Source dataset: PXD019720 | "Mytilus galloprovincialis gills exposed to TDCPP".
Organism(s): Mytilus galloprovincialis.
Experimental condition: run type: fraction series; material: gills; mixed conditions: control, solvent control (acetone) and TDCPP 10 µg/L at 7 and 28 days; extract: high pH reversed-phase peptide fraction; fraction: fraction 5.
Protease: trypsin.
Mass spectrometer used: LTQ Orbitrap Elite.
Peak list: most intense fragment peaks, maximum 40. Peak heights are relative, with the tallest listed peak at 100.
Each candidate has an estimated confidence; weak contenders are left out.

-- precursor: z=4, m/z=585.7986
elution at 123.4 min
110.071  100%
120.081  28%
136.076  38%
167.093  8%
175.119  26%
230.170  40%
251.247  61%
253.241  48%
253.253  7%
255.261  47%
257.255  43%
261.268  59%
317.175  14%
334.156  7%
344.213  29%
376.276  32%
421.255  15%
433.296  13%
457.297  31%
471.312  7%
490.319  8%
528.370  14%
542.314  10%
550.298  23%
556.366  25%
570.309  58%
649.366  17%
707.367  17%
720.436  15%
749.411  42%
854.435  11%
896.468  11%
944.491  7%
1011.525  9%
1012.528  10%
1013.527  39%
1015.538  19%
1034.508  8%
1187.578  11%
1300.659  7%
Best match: (+229.16)-NPEHFWLNEGHTVFVER [confident, 99%]
Molecular formula: C105[13C]4H155N28[15N]O29
Precursor mass error: +0.1 ppm
Matched intensity: 38%
Cleavages seen: 10 of 16
Precursor neutral mass: 2339.165 Da
Stretches of unproven order: P2-E3, N8-E9, G10-T12, F14-E16
Assigned peaks:
110.071	Imm-H
120.081	Imm-F
175.119	y1+
230.170	cleaved tag
344.213	b1+
542.314	a3+
550.298	y4+
570.309	b3+
649.366	y5+
707.367	b4+
854.435	b5+
944.491	y8+
1187.578	y10+
1300.659	y11+